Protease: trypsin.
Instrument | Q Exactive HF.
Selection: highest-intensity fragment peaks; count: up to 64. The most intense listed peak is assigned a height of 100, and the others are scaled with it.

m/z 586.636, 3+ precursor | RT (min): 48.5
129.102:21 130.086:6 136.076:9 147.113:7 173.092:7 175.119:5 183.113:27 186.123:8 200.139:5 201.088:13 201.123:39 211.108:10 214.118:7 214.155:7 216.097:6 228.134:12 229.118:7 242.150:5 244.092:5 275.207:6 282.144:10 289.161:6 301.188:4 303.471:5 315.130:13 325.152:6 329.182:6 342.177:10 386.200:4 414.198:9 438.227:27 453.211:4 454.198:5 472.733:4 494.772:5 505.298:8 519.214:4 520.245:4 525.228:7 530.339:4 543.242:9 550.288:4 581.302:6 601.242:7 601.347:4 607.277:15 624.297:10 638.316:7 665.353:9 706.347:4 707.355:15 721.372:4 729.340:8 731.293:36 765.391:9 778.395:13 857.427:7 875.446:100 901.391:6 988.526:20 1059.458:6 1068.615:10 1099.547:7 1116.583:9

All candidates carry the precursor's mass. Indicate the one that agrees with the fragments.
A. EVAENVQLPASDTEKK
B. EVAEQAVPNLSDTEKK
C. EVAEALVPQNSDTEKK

Chosen: A (EVAENVQLPASDTEKK). Matched b and y fragment ions: 14 for A, 7 for B and 7 for C.

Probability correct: 0.99
Ion assignments:
  875.45 y8+
  201.12 a2+
  438.23 y8++
  129.10 y1-H2O+
  988.53 y9+
  707.36 y6+
  201.09 internal AE
  315.13 internal AEN
  778.40 y7+
  228.13 internal VQ
  624.30 b6-H2O+
  342.18 internal NVQ
  282.14 b3-H2O+
  211.11 b2-H2O+
  1116.58 y10+
  765.39 y14++
  543.24 b5+
  665.35 y12++
  414.20 internal VAEN
  505.30 y4+
  186.12 internal NV-CO
  857.43 y8-H2O+
  214.12 internal NV
  1099.55 y10-NH3+
  214.16 internal QL-CO
  229.12 b2+
  147.11 y1+
  601.24 internal PASDTE
  173.09 internal AE-CO
  525.23 b5-H2O+
  275.21 y2+
  216.10 internal EN-CO
  130.09 y1-NH3+
  494.77 y9++
  242.15 internal QL
  244.09 internal EN
  200.14 internal VQ-CO
  721.37 y13-NH3++
  550.29 y10-NH3++